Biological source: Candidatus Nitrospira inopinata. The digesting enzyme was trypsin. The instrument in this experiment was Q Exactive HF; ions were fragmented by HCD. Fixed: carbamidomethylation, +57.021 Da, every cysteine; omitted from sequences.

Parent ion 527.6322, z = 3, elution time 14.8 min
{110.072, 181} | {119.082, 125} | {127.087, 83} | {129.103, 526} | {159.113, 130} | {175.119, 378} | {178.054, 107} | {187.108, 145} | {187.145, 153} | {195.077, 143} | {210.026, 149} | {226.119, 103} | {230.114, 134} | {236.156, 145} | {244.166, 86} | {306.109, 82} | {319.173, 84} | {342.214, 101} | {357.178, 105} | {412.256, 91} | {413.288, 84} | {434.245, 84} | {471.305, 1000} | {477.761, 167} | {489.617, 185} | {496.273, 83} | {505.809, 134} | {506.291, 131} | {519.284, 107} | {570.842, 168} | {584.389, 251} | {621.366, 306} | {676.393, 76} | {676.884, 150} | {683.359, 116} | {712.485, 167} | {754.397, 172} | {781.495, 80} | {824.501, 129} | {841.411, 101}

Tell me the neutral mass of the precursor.
First m/z − 1.00728, then × 3: 1579.875 Da.

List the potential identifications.
1. NPQTGEEIKIPAKR	99%

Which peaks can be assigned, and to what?
y1+ = 175.119, b2-NH3+ = 195.077, internal PQ = 226.119, internal QT = 230.114, y4++ = 236.156, y7++ = 413.288, y4+ = 471.305, y13+++ = 489.617, y10++ = 570.842, y5+ = 584.389, y11++ = 621.366, y12-H2O++ = 676.393, y12-NH3++ = 676.884, y6+ = 712.485